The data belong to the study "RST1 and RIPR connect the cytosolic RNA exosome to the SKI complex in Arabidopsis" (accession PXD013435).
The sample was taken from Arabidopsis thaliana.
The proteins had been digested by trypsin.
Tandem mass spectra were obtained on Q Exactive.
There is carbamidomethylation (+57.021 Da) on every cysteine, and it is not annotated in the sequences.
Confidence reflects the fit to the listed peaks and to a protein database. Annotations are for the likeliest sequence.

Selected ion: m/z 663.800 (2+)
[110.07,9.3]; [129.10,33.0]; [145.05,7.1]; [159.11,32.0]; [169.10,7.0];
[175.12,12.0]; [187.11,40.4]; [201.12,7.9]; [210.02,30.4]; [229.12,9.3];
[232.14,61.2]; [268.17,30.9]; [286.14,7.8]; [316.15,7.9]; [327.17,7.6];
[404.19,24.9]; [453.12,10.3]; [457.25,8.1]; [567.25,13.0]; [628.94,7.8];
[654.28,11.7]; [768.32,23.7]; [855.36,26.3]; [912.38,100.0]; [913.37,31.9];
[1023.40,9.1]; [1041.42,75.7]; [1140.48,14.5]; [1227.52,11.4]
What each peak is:
m/z 912.38: y9
m/z 1041.42: y10
m/z 232.14: y2
m/z 187.11: b2
m/z 159.11: a2
m/z 268.17: b3-H2O
m/z 855.36: y8
m/z 404.19: y4
m/z 768.32: y7
m/z 1140.48: y11
m/z 567.25: y5
m/z 175.12: y1
m/z 654.28: y6
m/z 1227.52: y12
m/z 229.12: int VE
m/z 316.15: int SVE
m/z 201.12: int VE-CO
m/z 286.14: int VEG
m/z 169.10: b2-H2O
Best candidate: VSVEGSNSYGN[+0.9840]GR
How sure: confident, 99%
Also possible: n/a
Theoretical neutral mass: 1325.5848 Da; Matched intensity: 77%; Observed mass: 1325.585 Da; Residues the ladder does not order: G10-N11